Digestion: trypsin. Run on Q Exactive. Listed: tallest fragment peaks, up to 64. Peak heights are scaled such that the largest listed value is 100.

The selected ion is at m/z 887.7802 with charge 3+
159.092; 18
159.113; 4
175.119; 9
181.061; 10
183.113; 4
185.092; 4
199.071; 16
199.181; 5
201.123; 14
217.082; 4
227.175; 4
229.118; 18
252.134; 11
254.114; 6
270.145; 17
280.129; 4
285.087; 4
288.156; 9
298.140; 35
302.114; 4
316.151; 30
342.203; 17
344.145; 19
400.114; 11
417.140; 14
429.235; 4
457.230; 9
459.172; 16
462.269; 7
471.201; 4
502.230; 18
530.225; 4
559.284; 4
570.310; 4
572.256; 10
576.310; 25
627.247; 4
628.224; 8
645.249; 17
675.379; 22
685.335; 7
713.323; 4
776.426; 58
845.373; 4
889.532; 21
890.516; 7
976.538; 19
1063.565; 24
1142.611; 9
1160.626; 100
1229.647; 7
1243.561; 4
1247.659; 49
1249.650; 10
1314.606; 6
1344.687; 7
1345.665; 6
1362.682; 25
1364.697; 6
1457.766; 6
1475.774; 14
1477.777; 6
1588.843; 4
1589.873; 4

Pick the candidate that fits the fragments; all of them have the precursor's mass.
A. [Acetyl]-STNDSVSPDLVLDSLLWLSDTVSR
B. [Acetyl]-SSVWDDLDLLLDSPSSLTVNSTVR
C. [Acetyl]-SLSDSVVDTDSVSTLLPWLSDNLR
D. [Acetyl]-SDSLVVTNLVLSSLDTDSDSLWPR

B, namely [Acetyl]-SSVWDDLDLLLDSPSSLTVNSTVR. Matching the b and y ions to the spectrum gives 2 for A, 16 for B, 2 for C and 1 for D.

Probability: 0.99
Peak assignments: y11+ at 1160.63 | y7+ at 776.43 | y12+ at 1247.66 | b3-H2O+ at 298.14 | b3+ at 316.15 | y5+ at 576.31 | y13+ at 1362.68 | y10+ at 1063.57 | y6+ at 675.38 | y9+ at 976.54 | DDL internal at 344.15 | DL internal at 229.12 | b4+ at 502.23 | immonium W at 159.09 | LDL internal at 342.20 | DDLD internal at 459.17 | b2-H2O+ at 199.07 | SL internal at 201.12 | y14+ at 1475.77 | WDD internal at 417.14 | DLDL internal at 457.23 | y11-H2O+ at 1142.61 | a3+ at 288.16 | y1+ at 175.12 | y4+ at 462.27 | y13-H2O+ at 1344.69 | y12-H2O+ at 1229.65 | y13-NH3+ at 1345.67 | y14-H2O+ at 1457.77 | LL-CO internal at 199.18 | LL internal at 227.18 | y5-NH3+ at 559.28 | WD internal at 302.11 | SP internal at 185.09 | b2+ at 217.08 | b7+ at 845.37 | WDDL internal at 530.23 | y15+ at 1588.84 | LLDS internal at 429.24 | SL-H2O internal at 183.11